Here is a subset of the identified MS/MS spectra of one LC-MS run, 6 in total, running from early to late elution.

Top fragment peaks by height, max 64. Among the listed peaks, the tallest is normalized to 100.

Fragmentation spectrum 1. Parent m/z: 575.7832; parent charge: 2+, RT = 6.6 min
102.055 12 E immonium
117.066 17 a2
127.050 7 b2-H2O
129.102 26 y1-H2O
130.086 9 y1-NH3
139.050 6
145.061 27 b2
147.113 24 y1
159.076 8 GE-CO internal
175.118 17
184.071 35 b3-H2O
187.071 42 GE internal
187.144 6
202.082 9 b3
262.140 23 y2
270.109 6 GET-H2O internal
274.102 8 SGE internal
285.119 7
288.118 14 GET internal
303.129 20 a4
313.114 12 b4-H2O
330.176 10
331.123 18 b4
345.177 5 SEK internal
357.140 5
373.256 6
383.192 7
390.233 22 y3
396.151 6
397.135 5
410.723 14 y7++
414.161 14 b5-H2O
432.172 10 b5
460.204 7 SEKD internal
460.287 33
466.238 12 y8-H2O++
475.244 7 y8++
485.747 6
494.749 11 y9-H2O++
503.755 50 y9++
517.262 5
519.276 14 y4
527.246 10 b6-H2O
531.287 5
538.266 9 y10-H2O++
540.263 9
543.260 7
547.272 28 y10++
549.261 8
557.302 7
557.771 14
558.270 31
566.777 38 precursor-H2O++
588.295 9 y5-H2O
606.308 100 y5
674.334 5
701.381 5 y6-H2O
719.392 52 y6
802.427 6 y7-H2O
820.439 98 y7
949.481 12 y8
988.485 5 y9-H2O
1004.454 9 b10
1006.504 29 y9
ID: GSGETISEKDK
Chance of being right: 99%

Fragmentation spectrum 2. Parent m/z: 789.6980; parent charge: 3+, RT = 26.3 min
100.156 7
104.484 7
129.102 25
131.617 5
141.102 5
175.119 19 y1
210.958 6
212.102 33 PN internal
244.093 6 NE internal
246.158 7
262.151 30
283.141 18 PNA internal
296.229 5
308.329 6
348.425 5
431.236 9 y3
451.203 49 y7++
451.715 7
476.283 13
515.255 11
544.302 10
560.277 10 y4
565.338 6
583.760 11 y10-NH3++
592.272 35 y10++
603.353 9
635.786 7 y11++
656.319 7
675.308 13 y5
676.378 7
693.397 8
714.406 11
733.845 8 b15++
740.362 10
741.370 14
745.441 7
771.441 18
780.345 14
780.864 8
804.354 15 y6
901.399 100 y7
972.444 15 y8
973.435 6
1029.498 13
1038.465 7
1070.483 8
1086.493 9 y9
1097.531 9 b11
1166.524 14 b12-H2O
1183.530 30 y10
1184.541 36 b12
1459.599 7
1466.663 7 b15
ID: KTPAGPTNNESSPNAPEDEQQR
Chance of being right: 90%

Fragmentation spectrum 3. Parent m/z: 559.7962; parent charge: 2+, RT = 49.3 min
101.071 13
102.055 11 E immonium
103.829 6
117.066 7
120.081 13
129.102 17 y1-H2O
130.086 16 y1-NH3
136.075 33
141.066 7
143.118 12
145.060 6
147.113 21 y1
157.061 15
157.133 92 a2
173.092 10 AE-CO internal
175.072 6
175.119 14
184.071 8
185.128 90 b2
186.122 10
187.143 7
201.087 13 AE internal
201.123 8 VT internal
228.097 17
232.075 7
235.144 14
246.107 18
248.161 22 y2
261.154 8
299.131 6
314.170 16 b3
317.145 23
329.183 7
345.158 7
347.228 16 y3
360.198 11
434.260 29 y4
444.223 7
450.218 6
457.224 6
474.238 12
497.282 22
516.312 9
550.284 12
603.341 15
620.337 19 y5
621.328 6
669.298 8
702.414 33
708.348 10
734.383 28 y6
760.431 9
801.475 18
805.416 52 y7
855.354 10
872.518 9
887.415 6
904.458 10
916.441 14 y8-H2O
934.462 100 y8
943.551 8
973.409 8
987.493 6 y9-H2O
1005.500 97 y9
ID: IAEANWSVTK
Chance of being right: 99%

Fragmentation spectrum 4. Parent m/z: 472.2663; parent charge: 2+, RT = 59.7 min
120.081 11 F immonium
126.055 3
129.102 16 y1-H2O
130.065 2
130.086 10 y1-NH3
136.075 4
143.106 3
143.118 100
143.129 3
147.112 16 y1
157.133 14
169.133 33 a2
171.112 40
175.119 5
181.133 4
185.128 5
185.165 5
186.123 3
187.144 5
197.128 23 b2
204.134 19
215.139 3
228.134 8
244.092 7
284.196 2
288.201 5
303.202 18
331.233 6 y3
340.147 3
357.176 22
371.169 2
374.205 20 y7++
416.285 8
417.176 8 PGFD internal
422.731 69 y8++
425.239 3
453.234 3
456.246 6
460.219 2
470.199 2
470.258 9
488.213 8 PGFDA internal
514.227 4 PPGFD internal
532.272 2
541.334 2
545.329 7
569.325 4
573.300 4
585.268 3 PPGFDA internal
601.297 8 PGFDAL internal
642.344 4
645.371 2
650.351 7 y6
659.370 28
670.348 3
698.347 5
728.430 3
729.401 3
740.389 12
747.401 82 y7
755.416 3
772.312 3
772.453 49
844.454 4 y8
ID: VPPGFDALK
Chance of being right: 99%
Probably mixed in: AVLNELVGK, charge 2, m/z 471.78; its peaks: 171.112 (b2); 204.134 (y2); 284.196 (b3); 303.202 (y3); 416.285 (y4); 545.329 (y5); 659.370 (y6); 772.453 (y7)

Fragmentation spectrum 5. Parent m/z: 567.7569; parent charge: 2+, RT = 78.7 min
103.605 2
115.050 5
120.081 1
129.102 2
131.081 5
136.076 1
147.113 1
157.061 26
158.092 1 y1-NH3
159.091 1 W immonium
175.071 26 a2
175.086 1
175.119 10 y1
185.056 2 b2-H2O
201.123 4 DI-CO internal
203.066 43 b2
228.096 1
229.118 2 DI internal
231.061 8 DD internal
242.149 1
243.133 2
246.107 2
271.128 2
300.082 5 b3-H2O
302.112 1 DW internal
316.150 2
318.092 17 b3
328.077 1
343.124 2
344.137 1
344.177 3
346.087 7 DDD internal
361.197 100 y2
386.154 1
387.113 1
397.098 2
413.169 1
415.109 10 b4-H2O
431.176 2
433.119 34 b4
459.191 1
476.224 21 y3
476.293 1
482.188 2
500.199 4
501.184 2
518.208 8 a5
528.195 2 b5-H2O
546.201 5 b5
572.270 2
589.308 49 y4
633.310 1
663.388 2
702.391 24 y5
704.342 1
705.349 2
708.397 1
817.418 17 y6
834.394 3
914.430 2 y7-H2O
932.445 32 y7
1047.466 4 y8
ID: SDDDILDWR
Chance of being right: 99%

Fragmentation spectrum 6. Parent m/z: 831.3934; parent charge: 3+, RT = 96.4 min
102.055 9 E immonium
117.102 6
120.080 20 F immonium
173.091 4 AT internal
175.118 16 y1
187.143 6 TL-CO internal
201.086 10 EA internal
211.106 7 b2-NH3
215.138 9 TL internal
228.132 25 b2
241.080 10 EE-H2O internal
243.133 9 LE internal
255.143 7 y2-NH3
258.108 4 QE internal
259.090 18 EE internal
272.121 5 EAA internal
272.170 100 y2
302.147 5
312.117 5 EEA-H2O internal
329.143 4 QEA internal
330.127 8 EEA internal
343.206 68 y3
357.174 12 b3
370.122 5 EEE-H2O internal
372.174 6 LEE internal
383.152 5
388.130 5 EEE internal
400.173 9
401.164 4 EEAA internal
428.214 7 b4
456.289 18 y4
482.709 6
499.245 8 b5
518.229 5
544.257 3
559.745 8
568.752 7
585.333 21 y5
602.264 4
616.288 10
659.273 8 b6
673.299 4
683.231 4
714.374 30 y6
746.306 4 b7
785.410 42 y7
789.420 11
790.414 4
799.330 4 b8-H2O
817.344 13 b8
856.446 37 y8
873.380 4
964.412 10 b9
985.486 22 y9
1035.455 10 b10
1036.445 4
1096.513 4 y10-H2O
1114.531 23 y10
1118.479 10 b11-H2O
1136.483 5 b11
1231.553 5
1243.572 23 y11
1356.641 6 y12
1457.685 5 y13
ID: VQEAAC[+57.0215]SAFATLEEEAAEELAPR
Chance of being right: 99%

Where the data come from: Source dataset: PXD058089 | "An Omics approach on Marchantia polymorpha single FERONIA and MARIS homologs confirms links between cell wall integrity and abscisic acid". Source organism: Marchantia polymorpha. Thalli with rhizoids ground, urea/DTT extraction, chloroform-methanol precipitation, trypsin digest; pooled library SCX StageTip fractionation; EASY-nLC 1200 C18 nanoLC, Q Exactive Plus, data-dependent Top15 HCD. Conditions of this sample: run type: fraction series; material: thallus with rhizoids; pooled conditions: Tak-1, Tak-2, Mpfer-1, Mpmri-1; extract: strong cation exchange fractionation; fraction: SCX fraction 5. Protease for the digest: trypsin. Instrument and fragmentation method: Q Exactive Plus, HCD.